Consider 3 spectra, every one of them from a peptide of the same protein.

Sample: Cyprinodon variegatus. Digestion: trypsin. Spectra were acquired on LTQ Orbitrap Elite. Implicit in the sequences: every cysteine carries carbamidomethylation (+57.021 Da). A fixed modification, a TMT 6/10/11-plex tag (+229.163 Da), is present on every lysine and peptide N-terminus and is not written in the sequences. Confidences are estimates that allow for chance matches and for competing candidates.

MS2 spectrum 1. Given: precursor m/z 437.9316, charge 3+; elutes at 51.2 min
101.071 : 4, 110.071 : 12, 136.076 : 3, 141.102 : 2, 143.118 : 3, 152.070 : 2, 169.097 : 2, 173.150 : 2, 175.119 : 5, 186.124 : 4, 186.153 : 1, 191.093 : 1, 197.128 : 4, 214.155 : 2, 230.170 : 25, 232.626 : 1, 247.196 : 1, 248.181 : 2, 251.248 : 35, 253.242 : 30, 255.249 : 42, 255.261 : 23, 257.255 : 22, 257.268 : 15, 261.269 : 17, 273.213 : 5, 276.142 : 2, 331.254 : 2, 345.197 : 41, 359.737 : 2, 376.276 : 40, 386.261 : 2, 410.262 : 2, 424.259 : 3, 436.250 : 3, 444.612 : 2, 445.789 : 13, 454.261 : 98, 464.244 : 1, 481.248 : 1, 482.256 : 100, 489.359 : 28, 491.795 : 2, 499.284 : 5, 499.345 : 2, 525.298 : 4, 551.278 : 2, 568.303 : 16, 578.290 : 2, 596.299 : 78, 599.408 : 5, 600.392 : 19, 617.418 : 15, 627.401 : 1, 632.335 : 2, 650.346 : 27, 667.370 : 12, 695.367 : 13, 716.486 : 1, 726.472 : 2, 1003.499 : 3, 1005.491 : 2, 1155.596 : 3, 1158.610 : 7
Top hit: DHNVQIK
Posterior probability: 99%
Also possible: -
Peak assignments:
y1+: 376.28
y2+: 489.36
y3+: 617.42
y4+: 716.49
b1+: 345.20
b2+: 482.26
b3+: 596.30
b4+: 695.37
y3-H2O+: 599.41
y3-NH3+: 600.39
b2-H2O+: 464.24
b2-H2O++: 232.63
b3-H2O+: 578.29
a2+: 454.26
a3+: 568.30
a4+: 667.37
immonium Q: 101.07
immonium H: 110.07
tag ion: 230.17

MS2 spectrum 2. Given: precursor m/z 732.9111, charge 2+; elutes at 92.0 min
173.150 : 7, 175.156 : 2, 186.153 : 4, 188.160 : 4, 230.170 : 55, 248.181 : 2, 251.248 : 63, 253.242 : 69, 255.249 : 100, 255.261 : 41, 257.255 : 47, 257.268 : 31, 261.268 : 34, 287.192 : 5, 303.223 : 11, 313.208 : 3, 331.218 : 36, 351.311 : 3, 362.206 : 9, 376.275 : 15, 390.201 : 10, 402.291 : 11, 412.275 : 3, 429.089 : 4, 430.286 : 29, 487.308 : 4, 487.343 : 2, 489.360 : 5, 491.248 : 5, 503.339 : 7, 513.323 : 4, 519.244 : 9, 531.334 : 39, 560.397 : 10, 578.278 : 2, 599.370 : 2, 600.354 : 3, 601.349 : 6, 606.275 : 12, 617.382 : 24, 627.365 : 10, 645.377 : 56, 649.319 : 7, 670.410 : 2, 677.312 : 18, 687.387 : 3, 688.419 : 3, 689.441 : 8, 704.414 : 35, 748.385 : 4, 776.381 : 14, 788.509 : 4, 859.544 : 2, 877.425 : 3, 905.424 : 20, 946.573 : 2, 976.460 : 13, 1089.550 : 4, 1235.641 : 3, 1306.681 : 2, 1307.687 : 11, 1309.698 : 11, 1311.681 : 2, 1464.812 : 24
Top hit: CESAVEALK
Posterior probability: 99%
Also possible: -
Peak assignments:
y1+: 376.28
y2+: 489.36
y3+: 560.40
y4+: 689.44
y5+: 788.51
y6+: 859.54
y7+: 946.57
b1+: 390.20
b2+: 519.24
b3+: 606.28
b4+: 677.31
b5+: 776.38
b6+: 905.42
b7+: 976.46
b8+: 1089.55
a1+: 362.21
a2+: 491.25
a3+: 578.28
a4+: 649.32
a5+: 748.39
a6+: 877.43
precursor+: 1464.81
tag ion: 230.17

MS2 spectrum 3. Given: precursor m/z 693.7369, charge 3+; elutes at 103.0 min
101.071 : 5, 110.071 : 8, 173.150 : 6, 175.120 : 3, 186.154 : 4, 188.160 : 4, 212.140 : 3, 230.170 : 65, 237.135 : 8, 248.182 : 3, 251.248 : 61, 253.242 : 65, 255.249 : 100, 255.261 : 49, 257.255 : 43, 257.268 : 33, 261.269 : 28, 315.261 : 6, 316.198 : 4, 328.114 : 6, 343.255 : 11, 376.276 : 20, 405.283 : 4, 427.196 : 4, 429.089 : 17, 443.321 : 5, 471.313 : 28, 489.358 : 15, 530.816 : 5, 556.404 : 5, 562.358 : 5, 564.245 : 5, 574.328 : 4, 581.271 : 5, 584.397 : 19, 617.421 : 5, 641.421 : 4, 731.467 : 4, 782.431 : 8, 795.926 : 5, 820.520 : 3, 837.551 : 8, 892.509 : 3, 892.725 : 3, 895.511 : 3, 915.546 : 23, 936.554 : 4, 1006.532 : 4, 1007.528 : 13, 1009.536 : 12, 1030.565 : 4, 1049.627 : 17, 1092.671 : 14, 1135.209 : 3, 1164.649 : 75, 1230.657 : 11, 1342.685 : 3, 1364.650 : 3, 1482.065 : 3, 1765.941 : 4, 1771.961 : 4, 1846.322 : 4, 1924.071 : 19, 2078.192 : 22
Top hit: IQIPRPDDPSNQIK
Posterior probability: 99%
Also possible: -
Peak assignments:
y1+: 376.28
y2+: 489.36
y3+: 617.42
y4+: 731.47
y6+: 915.55
y7+: 1030.57
b1+: 343.26
b2+: 471.31
b3+: 584.40
b5+: 837.55
b7+: 1049.63
b8+: 1164.65
b12++: 795.93
b5-NH3+: 820.52
a1+: 315.26
a2+: 443.32
a3+: 556.40
int PDD: 328.11
int PSNQ: 427.20
int PRPDD: 581.27
immonium Q: 101.07
tag ion: 230.17

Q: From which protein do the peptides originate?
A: Vigilin (A0A3Q2GMX5).

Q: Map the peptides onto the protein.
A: IQIPRPDDPSNQIK (185-198), DHNVQIK (903-909), CESAVEALK (959-967).

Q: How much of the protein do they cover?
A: They cover 2% of the protein, 30 of its 1270 residues.